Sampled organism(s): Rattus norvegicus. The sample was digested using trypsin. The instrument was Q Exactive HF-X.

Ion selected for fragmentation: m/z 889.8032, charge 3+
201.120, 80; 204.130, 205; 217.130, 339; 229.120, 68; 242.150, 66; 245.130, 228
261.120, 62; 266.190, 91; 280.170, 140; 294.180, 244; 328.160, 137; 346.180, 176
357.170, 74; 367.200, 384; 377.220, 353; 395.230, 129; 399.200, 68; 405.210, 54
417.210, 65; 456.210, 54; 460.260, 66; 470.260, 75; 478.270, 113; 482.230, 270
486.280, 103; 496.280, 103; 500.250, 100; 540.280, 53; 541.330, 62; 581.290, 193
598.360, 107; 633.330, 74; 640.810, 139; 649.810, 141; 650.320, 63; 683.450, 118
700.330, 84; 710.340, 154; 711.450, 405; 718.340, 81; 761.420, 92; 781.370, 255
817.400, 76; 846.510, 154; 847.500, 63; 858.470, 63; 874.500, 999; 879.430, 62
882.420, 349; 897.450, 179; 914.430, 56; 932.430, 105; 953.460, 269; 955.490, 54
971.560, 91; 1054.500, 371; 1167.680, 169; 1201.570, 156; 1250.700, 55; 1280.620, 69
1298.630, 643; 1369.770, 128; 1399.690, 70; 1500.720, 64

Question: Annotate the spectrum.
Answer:
- b8, 874.500
- y12, 1298.630
- b7, 711.450
- y3, 367.200
- y10, 1054.500
- y8, 882.420
- y4, 482.230
- y9, 953.460
- y7, 781.370
- internal PPV, 294.180
- internal PF, 245.130
- y5, 581.290
- y17++, 897.450
- b11, 1167.680
- y11, 1201.570
- a8, 846.510
- y6, 710.340
- y12++, 649.810
- y12-H2O++, 640.810
- internal PPVT, 395.230
- b13, 1369.770
- b6, 598.360
- b9++, 486.280
- b9, 971.560
- y13++, 700.330
- y13, 1399.690
- y12-H2O, 1280.620
- internal ID, 229.120
- internal IAG, 242.150
- internal PFTA, 417.210
- y14, 1500.720
- b5, 541.330
- b12-H2O, 1250.700
- internal AGIY, 405.210

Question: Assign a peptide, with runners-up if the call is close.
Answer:
- KIDIAGIYPPVTTPFTATAEVDYGK [0.99]

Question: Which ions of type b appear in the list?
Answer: b5, b6, b7, b8, b9, b11 and b13.

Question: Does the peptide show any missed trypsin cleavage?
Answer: 1 missed: after K1.

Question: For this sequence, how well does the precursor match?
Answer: Compared with the calculated m/z (889.8021), the error amounts to +1.3 ppm.